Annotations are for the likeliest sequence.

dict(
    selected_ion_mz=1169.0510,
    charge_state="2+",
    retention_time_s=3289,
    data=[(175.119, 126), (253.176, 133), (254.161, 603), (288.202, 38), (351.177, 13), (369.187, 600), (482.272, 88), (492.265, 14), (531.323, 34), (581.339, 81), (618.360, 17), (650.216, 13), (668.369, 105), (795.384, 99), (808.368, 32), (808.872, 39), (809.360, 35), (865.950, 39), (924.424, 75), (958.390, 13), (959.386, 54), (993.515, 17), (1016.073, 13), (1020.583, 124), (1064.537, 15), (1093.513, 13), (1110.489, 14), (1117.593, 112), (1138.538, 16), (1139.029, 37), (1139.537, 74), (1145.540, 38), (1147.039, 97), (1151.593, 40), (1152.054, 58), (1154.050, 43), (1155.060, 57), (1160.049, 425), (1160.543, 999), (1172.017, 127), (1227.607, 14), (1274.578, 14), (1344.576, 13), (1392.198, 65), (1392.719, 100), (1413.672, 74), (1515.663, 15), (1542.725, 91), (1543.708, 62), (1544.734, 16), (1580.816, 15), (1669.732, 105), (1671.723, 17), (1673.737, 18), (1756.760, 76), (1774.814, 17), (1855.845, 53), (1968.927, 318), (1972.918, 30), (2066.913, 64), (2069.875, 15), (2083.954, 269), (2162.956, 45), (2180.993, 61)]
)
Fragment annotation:
- y1, 175.119
- b2, 254.161
- y2, 288.202
- b3-H2O, 351.177
- b3, 369.187
- b4, 482.272
- y4, 492.265
- b5, 581.339
- b6, 668.369
- y7, 795.384
- y8, 924.424
- b10, 993.515
- b11, 1064.537
- y10, 1110.489
- p-H2O^2, 1160.049
- p-NH3^2, 1160.543
- b12, 1227.607
- y12, 1344.576
- b14, 1413.672
- y14, 1515.663
- b15, 1542.725
- y16, 1669.732
- b16, 1673.737
- y17, 1756.760
- b17, 1774.814
- y18, 1855.845
- y19, 1968.927
- y20-NH3, 2066.913
- y20, 2083.954
- b21, 2162.956
- y21, 2180.993
Hits:
1. RPDIVSPGGNAYGEEMTATCLR: very high, 99%
Calculated monoisotopic mass: 2336.0889 Da
Bonds covered: 17 of 21
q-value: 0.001
Taxon: Synechocystis sp.

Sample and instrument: The sample originates from Synechocystis sp. PCC 6803 substr. GT-S. Conditions of this sample: treatment: BS3 chemical cross-linking. Peptides were produced with trypsin as the protease. Acquisition was done on Q Exactive HF.